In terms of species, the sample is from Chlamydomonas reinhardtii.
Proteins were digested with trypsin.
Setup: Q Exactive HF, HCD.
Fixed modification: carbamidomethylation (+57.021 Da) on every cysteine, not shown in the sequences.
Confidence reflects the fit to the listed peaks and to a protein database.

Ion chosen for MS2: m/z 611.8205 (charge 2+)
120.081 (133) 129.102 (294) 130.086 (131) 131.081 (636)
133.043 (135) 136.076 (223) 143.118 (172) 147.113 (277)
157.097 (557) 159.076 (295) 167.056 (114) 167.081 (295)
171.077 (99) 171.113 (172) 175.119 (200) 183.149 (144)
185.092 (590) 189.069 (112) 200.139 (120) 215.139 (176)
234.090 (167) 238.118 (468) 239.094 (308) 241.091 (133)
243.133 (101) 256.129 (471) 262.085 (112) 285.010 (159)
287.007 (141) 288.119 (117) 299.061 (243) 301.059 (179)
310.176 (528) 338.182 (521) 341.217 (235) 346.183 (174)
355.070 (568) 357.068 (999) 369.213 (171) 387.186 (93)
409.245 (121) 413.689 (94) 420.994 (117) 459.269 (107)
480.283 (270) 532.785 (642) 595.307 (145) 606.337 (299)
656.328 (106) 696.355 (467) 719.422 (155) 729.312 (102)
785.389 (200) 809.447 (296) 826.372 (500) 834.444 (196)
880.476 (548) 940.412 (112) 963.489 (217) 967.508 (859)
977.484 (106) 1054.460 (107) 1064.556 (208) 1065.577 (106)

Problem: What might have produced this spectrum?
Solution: SAPSAITDAVYK (0.99)

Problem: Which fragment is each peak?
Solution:
- 147.113: y1+
- 310.176: y2+
- 409.245: y3+
- 480.283: y4+
- 595.307: y5+
- 696.355: y6+
- 809.447: y7+
- 880.476: y8+
- 967.508: y9+
- 1064.556: y10+
- 532.785: y10++
- 159.076: b2+
- 256.129: b3+
- 129.102: y1-H2O+
- 130.086: y1-NH3+
- 238.118: b3-H2O+
- 131.081: a2+
- 288.119: internal-TDA
- 369.213: internal-PSAI
- 387.186: internal-TDAV
- 136.076: imm Y

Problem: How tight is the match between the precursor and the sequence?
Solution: The m/z calculates to 611.8193, so the error is +1.9 ppm.